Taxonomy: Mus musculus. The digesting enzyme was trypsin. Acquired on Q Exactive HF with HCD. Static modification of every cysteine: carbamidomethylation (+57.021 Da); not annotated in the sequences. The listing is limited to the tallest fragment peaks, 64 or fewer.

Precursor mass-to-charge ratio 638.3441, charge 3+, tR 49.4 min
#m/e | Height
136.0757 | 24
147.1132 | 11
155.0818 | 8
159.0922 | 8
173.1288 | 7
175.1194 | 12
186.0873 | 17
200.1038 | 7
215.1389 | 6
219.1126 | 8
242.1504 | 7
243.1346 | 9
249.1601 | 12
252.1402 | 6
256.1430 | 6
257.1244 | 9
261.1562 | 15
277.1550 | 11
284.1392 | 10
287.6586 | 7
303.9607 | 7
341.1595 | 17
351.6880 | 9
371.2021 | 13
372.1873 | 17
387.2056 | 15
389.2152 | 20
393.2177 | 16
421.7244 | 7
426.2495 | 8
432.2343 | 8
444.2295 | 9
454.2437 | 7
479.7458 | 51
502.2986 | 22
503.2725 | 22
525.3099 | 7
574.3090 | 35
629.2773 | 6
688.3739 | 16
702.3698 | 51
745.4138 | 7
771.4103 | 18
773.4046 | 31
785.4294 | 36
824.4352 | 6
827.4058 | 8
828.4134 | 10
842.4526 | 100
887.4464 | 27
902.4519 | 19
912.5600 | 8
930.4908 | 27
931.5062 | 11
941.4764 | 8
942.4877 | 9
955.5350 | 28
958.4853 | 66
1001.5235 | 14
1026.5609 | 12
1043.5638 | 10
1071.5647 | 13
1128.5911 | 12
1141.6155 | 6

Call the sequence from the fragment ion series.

The precursor at m/z 638.3441 with charge 3+ has a neutral mass of 1912.010 Da.

Starting from water plus a proton (19.018), the y series reads from the C-terminus:
y1 147.1132: +128.0954 = K
y2 261.1562: +114.0430 = N
y3 389.2152: +128.0590 = Q
y4 502.2986: +113.0834 = L/I
y5 688.3739: +186.0753 = W
y6 785.4294: +97.0555 = P
y7 842.4526: +57.0232 = G
y8 955.5350: +113.0824 = L/I
From the final y ion to the whole peptide (MH+): 957.48 = an open gap

We read the b series from the N-terminus, starting from a proton (1.007):
b ion 432.2343: +431.2270 = an open gap
b ion 503.2725: +71.0382 = A
b ion 574.3090: +71.0365 = A
b ion 702.3698: +128.0608 = Q
b ion 773.4046: +71.0348 = A
b ion 887.4464: +114.0418 = N
b ion 958.4853: +71.0389 = A
b ion 1071.5647: +113.0794 = L/I
b ion 1128.5911: +57.0264 = G

That gives [431.2270 Da]AAQANALGPWLQNK; these steps do not settle the rest. Mass does not tell L from I, so L stands for either.

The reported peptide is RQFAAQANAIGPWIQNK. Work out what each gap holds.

RQF weighs 431.228, for the gap of 431.2270.
Total: 1912.007 Da calculated, 1912.010 Da from the precursor.

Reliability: 99%
Identified fragments:
mz,ion
147.1132,y1
261.1562,y2
389.2152,y3
502.2986,y4
688.3739,y5
785.4294,y6
393.2177,y6^2
842.4526,y7
421.7244,y7^2
955.5350,y8
432.2343,b3
503.2725,b4
252.1402,b4^2
574.3090,b5
287.6586,b5^2
702.3698,b6
351.6880,b6^2
773.4046,b7
387.2056,b7^2
887.4464,b8
444.2295,b8^2
958.4853,b9
479.7458,b9^2
1071.5647,b10
1128.5911,b11
371.2021,y3-H2O
372.1873,y3-NH3
243.1346,b4-H2O^2
745.4138,a7
930.4908,a9
155.0818,internal GP
186.0873,internal AN
200.1038,internal AQ
219.1126,internal FA
242.1504,internal IQ
256.1430,internal PW-CO
257.1244,internal ANA
284.1392,internal PW
341.1595,internal GPW
454.2437,internal IGPW
159.0922,imm(W)